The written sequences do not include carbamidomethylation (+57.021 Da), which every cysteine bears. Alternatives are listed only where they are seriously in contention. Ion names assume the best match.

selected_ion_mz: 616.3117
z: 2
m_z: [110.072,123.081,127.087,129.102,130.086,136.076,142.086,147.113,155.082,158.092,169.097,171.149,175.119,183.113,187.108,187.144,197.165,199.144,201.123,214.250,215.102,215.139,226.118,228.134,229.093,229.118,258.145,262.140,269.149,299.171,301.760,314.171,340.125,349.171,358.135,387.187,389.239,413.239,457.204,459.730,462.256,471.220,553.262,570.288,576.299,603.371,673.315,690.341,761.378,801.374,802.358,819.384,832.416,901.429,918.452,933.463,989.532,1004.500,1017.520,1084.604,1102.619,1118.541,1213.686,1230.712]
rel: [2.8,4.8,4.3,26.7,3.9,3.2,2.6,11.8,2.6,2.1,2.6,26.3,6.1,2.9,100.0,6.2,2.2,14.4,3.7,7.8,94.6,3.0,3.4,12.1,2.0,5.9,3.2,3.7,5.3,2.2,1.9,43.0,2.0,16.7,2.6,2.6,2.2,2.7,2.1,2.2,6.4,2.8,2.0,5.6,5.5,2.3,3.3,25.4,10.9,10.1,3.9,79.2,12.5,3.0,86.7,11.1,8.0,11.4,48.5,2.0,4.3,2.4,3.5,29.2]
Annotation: 147.113 y1 | 262.140 y2 | 349.171 y3 | 462.256 y4 | 576.299 y5 | 690.341 y6 | 819.384 y7 | 918.452 y8 | 459.730 y8 2+ | 1017.520 y9 | 215.102 b2 | 314.171 b3 | 413.239 b4 | 129.102 y1-H2O | 130.086 y1-NH3 | 673.315 y6-NH3 | 801.374 y7-H2O | 802.358 y7-NH3 | 901.429 y8-NH3 | 187.108 a2 | 171.149 int VV-CO | 183.113 int LS-H2O | 199.144 int VV | 201.123 int LS | 228.134 int NL | 229.093 int NN | 229.118 int VE | 340.125 int ENN-H2O | 358.135 int ENN | 457.204 int VENN | 471.220 int ENNL
Candidate peptides:
- DVVVENNLSDK	0.99
Chemical formula: C51H86N14O21; Theoretical neutral mass: 1230.6092 Da; Intensity explained: 79%; Protein: Replication factor C subunit 4 (RFC4, P35249); Taxon: Homo sapiens; Precursor neutral mass: 1230.609 Da; Cleavage: one end was not made by the enzyme

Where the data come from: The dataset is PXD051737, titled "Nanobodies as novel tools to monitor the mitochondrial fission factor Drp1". The sample under study is from Homo sapiens. Recorded for this sample: strain: U2OS; material: cell lysate pull-down (bound fraction); extract: nanotrap immunoprecipitation. Protease used: trypsin. Mass spectrometer used: Q Exactive HF. Fragment peaks have been charge-reduced to 1+ wherever their charge could be determined.